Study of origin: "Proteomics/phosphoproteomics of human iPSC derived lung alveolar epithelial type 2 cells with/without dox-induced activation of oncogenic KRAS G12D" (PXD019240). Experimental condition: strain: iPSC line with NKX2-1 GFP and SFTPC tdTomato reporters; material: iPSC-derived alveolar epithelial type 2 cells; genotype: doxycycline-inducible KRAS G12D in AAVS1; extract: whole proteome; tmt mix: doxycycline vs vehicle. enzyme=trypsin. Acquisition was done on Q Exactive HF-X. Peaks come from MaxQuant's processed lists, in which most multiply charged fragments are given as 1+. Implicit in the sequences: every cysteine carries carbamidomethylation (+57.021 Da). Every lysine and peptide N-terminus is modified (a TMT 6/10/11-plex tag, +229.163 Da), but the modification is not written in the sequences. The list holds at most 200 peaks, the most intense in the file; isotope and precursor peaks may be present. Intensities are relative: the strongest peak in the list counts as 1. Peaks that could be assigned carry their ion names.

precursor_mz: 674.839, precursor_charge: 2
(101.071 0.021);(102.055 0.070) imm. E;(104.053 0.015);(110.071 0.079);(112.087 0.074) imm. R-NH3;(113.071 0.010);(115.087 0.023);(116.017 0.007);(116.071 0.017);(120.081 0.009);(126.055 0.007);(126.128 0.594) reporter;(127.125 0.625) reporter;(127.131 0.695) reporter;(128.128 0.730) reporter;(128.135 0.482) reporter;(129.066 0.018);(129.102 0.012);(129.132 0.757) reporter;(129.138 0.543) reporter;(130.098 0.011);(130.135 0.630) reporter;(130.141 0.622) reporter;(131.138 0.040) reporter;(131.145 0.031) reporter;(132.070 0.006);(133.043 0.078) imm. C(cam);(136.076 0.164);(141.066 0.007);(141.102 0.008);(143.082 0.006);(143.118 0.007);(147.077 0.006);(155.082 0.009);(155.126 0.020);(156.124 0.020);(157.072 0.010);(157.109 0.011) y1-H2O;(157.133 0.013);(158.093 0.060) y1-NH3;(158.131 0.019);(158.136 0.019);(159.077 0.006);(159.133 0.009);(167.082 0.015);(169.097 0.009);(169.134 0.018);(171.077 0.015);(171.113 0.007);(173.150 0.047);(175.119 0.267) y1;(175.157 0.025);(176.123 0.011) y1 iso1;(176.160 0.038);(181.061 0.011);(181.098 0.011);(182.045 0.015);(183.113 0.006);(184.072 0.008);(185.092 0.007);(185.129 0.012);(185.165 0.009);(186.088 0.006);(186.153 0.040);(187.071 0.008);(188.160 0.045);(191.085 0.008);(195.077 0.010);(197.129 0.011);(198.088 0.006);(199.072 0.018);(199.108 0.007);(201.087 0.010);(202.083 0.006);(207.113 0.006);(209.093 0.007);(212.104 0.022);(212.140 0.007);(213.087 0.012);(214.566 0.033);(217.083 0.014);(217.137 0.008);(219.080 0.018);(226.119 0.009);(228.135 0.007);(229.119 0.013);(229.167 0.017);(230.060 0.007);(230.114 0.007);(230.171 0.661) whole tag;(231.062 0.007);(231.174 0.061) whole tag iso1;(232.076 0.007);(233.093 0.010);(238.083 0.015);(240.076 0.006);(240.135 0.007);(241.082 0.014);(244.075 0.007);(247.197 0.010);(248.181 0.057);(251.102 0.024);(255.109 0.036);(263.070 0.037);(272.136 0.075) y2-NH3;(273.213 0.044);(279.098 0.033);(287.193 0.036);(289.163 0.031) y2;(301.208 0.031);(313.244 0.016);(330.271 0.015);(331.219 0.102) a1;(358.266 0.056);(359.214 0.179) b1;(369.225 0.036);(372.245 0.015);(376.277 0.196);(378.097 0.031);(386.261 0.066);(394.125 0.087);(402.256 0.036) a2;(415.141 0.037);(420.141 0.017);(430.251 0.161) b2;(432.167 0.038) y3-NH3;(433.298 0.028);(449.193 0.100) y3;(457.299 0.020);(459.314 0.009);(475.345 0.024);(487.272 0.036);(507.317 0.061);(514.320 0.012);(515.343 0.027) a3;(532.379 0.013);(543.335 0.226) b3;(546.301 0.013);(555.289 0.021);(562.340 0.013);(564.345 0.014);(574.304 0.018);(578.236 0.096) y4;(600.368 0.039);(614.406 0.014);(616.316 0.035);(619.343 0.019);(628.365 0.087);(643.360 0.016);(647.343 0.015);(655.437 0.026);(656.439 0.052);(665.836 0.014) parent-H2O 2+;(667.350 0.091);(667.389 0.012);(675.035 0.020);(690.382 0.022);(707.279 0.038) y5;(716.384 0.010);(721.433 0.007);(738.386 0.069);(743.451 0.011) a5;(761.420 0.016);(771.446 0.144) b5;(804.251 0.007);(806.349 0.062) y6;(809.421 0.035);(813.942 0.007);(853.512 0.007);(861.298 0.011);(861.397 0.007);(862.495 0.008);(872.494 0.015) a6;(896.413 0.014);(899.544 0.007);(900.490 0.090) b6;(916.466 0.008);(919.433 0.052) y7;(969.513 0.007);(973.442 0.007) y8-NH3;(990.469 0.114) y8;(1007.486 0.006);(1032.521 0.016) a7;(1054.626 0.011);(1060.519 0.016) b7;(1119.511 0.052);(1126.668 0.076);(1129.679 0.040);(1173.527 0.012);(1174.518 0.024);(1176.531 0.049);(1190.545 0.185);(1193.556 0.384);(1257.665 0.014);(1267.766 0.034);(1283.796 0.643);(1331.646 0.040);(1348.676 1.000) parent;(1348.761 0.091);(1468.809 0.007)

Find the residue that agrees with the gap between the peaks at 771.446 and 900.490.
The interval measures 129.044 and matches glutamate (E), residue mass 129.043.

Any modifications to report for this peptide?
No.

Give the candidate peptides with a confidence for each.
EALVEECNR
Assignment confidence: 99%

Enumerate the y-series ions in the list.
y1, y2, y3, y4, y5, y6, y7 and y8.

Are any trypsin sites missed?
Missed sites: 0.